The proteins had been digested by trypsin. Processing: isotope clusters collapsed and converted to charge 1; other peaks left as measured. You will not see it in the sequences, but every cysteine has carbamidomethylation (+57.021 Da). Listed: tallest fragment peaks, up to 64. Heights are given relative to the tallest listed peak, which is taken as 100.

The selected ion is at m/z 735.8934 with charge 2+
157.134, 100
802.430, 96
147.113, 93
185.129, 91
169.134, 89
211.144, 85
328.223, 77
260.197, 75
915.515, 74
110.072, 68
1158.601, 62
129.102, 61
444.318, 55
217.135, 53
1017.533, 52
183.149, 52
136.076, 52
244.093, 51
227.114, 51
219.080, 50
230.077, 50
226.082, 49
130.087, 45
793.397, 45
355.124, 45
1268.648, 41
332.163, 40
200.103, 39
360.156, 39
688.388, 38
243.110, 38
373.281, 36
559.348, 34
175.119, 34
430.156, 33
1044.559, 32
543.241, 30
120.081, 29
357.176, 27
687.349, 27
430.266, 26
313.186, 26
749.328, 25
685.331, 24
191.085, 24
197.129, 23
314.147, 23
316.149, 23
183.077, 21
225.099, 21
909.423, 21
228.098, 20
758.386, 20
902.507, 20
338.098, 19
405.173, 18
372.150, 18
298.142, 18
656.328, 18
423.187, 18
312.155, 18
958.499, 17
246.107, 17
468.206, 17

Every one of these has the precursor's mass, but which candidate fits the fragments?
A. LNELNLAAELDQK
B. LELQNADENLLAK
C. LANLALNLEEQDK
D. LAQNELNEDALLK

It's D: LAQNELNEDALLK.

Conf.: 99%
Assignments: y1 147.113, y2 260.197, y3 373.281, y4 444.318, y5 559.348, y6 688.388, y7 802.430, y8 915.515, y9 1044.559, y10 1158.601, b2 185.129, b3 313.186, y1-H2O 129.102, y1-NH3 130.087, y11-H2O 1268.648, a2 157.134, int(AQN) 314.147, int(NEL) 357.176, int(QNE) 372.150, int(NEDA) 430.156